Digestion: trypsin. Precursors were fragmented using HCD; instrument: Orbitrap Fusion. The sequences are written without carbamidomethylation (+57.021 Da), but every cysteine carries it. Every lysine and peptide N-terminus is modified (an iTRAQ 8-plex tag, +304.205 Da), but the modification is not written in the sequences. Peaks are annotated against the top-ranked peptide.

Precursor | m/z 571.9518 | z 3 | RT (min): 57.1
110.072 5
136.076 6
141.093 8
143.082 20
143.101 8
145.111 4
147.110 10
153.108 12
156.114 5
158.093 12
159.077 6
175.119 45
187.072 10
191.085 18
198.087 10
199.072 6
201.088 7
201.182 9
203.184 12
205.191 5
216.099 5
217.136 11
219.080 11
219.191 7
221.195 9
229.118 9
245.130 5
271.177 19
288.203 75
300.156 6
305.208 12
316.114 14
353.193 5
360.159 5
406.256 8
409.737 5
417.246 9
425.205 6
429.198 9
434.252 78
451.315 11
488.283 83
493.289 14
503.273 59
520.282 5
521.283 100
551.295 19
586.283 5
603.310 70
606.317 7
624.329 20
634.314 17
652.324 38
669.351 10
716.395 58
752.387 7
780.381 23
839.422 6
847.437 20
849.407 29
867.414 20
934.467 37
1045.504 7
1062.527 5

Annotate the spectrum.
- b2, 521.283
- y4, 488.283
- b1, 434.252
- y2, 288.203
- y5, 603.310
- b2-H2O, 503.273
- y6, 716.395
- y1, 175.119
- b3, 652.324
- y8, 934.467
- b5-H2O, 849.407
- b4, 780.381
- y7, 847.437
- a3, 624.329
- b5, 867.414
- y2-NH3, 271.177
- internal SM-CO, 191.085
- b3-H2O, 634.314
- a2, 493.289
- internal DAE, 316.114
- y1-NH3, 158.093
- internal ML-CO, 217.136
- internal SM, 219.080
- internal QS-H2O, 198.087
- internal DA, 187.072
- internal LD, 229.118
- y3, 417.246
- internal LDAE, 429.198
- a1, 406.256
- y9-NH3, 1045.504
- internal AE, 201.088
- a4, 752.387
- a5, 839.422
- internal DA-CO, 159.077
- internal LDA, 300.156
- internal QS, 216.099
- y5-NH3, 586.283
- internal ML, 245.130
- y9, 1062.527
- internal MLD, 360.159

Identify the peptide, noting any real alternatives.
ESMQSMLDAEIR (confidence 99%)